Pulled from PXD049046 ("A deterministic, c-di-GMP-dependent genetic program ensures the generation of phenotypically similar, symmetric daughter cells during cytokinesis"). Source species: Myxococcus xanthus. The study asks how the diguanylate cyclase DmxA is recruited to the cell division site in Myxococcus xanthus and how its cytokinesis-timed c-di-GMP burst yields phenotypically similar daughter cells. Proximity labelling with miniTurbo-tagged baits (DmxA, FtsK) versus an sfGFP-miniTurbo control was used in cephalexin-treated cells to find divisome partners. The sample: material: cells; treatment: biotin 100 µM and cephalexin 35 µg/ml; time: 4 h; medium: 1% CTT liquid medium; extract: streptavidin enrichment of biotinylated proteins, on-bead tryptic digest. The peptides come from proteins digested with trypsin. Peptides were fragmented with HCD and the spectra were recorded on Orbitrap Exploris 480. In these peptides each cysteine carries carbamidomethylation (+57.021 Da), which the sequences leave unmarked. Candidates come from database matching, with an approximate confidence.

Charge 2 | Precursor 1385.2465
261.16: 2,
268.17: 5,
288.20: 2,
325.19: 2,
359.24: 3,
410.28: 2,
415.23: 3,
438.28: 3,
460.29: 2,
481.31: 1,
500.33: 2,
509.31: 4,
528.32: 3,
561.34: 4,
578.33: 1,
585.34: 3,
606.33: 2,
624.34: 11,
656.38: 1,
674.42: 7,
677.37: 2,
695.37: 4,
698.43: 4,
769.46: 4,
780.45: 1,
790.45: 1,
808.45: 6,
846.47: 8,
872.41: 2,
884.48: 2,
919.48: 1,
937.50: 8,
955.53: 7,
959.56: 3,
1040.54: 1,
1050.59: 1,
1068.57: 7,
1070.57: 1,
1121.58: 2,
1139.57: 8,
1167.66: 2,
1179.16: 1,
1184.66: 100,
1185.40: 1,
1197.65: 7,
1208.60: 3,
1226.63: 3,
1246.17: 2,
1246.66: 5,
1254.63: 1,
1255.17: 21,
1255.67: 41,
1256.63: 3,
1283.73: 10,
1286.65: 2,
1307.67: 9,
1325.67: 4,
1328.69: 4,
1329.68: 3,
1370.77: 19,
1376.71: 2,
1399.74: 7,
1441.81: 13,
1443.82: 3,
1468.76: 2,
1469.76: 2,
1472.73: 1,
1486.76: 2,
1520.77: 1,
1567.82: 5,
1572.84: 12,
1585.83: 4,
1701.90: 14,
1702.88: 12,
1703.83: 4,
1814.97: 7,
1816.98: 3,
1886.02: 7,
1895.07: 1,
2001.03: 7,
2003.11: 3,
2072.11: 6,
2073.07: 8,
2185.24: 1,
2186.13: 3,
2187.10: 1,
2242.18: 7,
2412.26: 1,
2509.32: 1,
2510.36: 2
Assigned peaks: [(288.20, "y2"), (359.24, "y3"), (460.29, "y4"), (561.34, "y5"), (674.42, "y6"), (846.47, "y8"), (959.56, "y9"), (1184.66, "y11"), (1283.73, "y12"), (1370.77, "y13"), (1441.81, "y14"), (1572.84, "y15"), (1701.90, "y16"), (1814.97, "y17"), (1886.02, "y18"), (2001.03, "y19"), (2242.18, "y22"), (1121.58, "y22 2+"), (2412.26, "y24"), (2509.32, "y25"), (1255.17, "y25 2+"), (261.16, "b2"), (415.23, "b4"), (528.32, "b5"), (585.34, "b6"), (698.43, "b7"), (769.46, "b8"), (884.48, "b9"), (955.53, "b10"), (1197.65, "b12"), (1328.69, "b13"), (1399.74, "b14"), (1486.76, "b15"), (1585.83, "b16"), (1070.57, "y10-NH3"), (677.37, "y13-NH3 2+"), (1246.17, "y25-H2O 2+"), (1246.66, "y25-NH3 2+"), (937.50, "b10-H2O"), (1050.59, "b11-H2O"), (1468.76, "b15-H2O"), (1567.82, "b16-H2O"), (500.33, "a5"), (268.17, "int LPG"), (325.19, "int VPQ"), (509.31, "int PGIGLA"), (624.34, "int PQLGDI"), (1255.67, "y25 2+ M+1"), (1469.76, "b15-H2O M+1")]
Possible identities:
1. FLPGIGLADALEMASVPQLGDITTAIR (confidence 99%)
Elemental formula: C124H205N31O38S
Precursor error: +0.1 ppm
Bond coverage: 22 of 26
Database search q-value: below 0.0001
Precursor neutral mass: 2768.478 Da